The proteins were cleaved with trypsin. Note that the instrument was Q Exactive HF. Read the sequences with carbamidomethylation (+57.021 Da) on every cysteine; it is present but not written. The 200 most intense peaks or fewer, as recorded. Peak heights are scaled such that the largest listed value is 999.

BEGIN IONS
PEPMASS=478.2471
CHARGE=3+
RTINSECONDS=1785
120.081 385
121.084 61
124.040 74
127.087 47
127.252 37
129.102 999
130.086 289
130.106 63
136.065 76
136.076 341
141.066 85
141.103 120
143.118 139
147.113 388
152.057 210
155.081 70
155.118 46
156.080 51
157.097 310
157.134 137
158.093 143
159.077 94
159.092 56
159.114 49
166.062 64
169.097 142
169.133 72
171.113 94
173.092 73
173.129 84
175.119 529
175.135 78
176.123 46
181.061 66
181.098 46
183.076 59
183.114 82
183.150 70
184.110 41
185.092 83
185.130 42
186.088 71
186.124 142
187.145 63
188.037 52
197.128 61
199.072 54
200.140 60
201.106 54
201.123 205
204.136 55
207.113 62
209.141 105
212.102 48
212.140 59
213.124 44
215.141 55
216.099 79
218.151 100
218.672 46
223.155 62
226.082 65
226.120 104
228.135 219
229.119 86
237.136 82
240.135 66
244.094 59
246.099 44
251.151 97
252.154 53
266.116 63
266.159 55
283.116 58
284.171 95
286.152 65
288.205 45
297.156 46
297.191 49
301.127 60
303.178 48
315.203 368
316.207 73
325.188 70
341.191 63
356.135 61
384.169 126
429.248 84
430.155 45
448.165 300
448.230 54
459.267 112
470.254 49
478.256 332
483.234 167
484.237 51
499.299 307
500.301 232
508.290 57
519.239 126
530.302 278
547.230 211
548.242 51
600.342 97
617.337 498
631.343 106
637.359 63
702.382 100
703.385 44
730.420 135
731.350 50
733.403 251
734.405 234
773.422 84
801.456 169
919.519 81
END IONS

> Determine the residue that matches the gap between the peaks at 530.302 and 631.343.
The gap is 101.041, which matches threonine (T), residue mass 101.048.

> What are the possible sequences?
M[+15.9949]YHVIAATTNPAK
Est. probability: 99%

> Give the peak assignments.
y1-18 129.102, y1 147.113, y3 315.203, imm. Y 136.076, b3 448.165, y1-17 130.086, y5 530.302, b4 547.230, y2-17 201.123, b4-64 483.234, b3-64 384.169, a4 519.239, y6 631.343, y7 702.382, y2 218.151, y8 773.422, y4 429.248, y3 isotope 316.207, y1-18 isotope 130.106, y2-18 200.140, a2 283.116, b4-64 isotope 484.237, b6 731.350, y3-18 297.191, b3-18 430.155, y7 isotope 703.385

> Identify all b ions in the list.
b3, b4 and b6.

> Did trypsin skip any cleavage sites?
There are none.

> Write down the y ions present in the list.
y1, y2, y3, y4, y5, y6, y7 and y8.

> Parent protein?
Inosine/xanthosine triphosphatase (PMI3715, B4EY51, Proteus mirabilis), residues 1 to 13.